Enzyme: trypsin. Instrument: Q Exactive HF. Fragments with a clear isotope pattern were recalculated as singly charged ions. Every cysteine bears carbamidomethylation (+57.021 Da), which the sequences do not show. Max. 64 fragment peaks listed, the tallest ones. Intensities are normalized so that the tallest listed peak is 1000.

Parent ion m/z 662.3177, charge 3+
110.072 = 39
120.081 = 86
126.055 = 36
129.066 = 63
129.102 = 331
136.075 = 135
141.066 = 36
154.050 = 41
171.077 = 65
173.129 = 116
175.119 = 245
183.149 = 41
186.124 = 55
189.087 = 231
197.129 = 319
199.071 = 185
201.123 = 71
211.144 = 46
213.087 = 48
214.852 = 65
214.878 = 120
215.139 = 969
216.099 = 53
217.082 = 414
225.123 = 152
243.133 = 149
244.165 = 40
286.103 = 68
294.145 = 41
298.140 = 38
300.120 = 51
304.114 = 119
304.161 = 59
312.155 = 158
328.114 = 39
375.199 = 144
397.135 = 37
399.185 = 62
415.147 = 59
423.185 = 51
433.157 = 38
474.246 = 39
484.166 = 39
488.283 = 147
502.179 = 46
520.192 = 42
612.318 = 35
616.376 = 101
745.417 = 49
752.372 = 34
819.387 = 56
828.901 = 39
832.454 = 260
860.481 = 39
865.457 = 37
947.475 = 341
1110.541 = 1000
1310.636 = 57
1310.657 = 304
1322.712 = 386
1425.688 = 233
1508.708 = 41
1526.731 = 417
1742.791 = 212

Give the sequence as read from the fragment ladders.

Precursor neutral mass is 1983.931 Da (m/z 662.3177, charge state 3+).

y-ion ladder, read starting at the C-terminus, from H2O plus a proton (19.018):
y1 175.119: +156.101 = R
y2 304.161: +129.042 = E
y3 375.199: +71.038 = A
y4 488.283: +113.084 = L/I
y5 616.376: +128.093 = K
y6 745.417: +129.041 = E
y7 832.454: +87.037 = S
y8 947.475: +115.021 = D
y9 1110.541: +163.066 = Y
y11 1310.657: +200.116 = a gap consistent with L/I + S, or T + V
y12 1425.688: +115.031 = D
y13 1526.731: +101.043 = T
y15 1742.791: +216.060 = a gap consistent with D + T, or E + S
Remainder from the last y ion to MH+: 242.15 = a gap consistent with K + N

Putting the steps together: <242.15><216.060>TD<200.116>YDSEKLAER. This is not a full sequence. Leu and Ile weigh the same, so both are written L.

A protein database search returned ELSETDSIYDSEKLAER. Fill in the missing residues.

242.15 Da is EL, whose residues add up to 242.127.
216.060 Da is SE, whose residues add up to 216.075.
200.116 Da is SI, whose residues add up to 200.116.
Total: 1983.927 Da calculated, 1983.931 Da from the precursor.

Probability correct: 0.99
Annotation: 136.075 is Y immonium | 173.129 is internal LS-CO | 175.119 is y1 | 189.087 is internal SE-CO | 199.071 is internal SE-H2O | 201.123 is internal LS | 215.139 is a2 | 217.082 is internal SE | 225.123 is b2-H2O | 243.133 is b2 | 286.103 is internal TDS-H2O | 304.114 is internal TDS | 304.161 is y2 | 312.155 is b3-H2O | 375.199 is y3 | 433.157 is internal SETD | 474.246 is y8++ | 488.283 is y4 | 612.318 is y10++ | 616.376 is y5 | 745.417 is y6 | 819.387 is y14-H2O++ | 832.454 is y7 | 947.475 is y8 | 1110.541 is y9 | 1310.657 is y11 | 1425.688 is y12 | 1508.708 is y13-H2O | 1526.731 is y13 | 1742.791 is y15